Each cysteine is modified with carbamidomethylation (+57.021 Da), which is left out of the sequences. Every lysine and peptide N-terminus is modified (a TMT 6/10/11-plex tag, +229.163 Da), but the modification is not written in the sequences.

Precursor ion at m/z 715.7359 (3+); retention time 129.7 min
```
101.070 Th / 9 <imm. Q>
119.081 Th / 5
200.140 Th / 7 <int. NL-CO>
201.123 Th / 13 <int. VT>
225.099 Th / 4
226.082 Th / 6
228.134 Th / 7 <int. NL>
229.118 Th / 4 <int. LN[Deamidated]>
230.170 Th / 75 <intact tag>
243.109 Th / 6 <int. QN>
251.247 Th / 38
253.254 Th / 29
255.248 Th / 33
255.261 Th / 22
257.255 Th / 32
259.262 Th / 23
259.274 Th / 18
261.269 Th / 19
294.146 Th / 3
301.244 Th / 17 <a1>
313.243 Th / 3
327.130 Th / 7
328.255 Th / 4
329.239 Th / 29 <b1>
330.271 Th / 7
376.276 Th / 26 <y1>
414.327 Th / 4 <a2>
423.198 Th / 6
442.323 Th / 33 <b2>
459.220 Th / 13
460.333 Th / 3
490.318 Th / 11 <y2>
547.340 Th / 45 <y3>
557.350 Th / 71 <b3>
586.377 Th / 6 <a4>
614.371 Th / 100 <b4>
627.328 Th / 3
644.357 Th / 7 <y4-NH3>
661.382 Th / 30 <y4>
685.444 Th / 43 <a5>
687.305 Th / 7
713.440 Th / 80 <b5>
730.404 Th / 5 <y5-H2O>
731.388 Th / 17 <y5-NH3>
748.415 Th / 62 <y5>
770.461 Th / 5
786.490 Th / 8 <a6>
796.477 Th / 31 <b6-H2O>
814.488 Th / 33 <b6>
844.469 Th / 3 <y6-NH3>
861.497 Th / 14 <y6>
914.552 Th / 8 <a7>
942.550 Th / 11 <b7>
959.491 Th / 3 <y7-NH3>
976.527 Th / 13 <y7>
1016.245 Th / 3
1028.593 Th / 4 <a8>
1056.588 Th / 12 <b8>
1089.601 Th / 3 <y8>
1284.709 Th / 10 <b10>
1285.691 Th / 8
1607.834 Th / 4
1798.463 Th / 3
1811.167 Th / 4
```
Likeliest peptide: VLN[Deamidated]GVTQNLDISNGNK
Confidence: very strong, 99%
PTMs: deamidation on N3
Chemical formula: C86[13C]8H159N23[15N]2O31
Calculated monoisotopic mass: 2144.1843 Da
Precursor error: +0.7 ppm
Cleavages seen: 15 of 15
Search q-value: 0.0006
Observed mass: 2144.186 Da
Residues whose order the peaks leave open: none

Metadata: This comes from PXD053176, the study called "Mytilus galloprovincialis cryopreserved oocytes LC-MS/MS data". Species of origin: Mytilus galloprovincialis. The study tests how two cryoprotectants, dimethyl sulfoxide and ethylene glycol, affect Mediterranean mussel oocytes, either alone with flash freezing or followed by monitored slow freezing, against seawater controls. Oocytes from four females were split into five treatments. The 20 samples were TMT-labelled and pooled, so each run holds a mix of conditions. Protease: trypsin. Which instrument? LTQ Orbitrap Elite.